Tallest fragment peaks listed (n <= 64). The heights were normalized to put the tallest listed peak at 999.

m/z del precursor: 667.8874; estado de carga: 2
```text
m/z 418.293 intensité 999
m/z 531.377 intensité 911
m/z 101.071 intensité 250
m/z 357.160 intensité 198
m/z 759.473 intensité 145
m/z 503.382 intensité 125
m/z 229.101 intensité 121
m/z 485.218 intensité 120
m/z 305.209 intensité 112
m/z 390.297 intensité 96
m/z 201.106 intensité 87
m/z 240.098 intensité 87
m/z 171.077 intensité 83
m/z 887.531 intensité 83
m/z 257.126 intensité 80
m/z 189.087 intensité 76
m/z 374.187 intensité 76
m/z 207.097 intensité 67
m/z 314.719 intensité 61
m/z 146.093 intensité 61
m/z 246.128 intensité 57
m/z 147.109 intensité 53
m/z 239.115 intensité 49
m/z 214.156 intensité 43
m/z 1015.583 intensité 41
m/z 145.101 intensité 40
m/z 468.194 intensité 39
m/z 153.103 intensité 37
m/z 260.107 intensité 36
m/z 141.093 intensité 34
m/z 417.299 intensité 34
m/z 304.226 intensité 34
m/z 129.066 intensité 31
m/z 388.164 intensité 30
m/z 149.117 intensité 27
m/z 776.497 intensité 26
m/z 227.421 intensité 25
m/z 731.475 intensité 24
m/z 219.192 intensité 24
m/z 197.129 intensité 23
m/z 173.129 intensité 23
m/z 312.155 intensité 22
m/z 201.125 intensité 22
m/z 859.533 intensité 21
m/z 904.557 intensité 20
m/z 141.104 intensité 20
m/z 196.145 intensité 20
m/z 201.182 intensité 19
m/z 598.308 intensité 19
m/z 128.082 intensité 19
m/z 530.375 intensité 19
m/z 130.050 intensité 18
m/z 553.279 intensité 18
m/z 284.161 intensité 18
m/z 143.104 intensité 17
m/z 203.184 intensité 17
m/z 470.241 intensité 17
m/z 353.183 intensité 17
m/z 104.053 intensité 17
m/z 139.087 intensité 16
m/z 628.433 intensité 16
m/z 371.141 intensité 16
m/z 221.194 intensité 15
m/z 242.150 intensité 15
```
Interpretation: (itraq8)-LIPMQQIST
How sure: 0.99
Molecular formula: C52[13C]7H103N14[15N]O17S; Calculated monoisotopic mass: 1333.7582 Da; Precursor mass error: +1.5 ppm; Intensity explained: 73%; Source protein: Uncharacterized protein (A0A8C2P9Q4); Protein positions: 115-123; Taxon: Capra hircus; Order taken from the database: S8-T9
Marked peaks: {"y2": 207.097, "b1": 418.293, "b2": 531.377, "b3": 628.433, "b4": 759.473, "b5": 887.531, "b6": 1015.583, "y2-H2O": 189.087, "a1": 390.297, "a2": 503.382, "a4": 731.475, "a5": 859.533, "IS-CO internal": 173.129, "PM-CO internal": 201.106, "IS internal": 201.125, "QI-CO internal": 214.156, "PM internal": 229.101, "QI internal": 242.150, "QQ internal": 257.126, "MQ internal": 260.107, "PMQ internal": 357.160, "MQQ internal": 388.164, "IPMQ internal": 470.241, "PMQQ internal": 485.218, "imm. Q": 101.071, "imm. M": 104.053}

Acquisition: Source species: Capra hircus. Experimental condition: strain: Anhui white goat; material: ovary; itraq mix: prepubertal and pubertal ovaries. The protease here was trypsin. Mass spectrometer used: Q Exactive HF.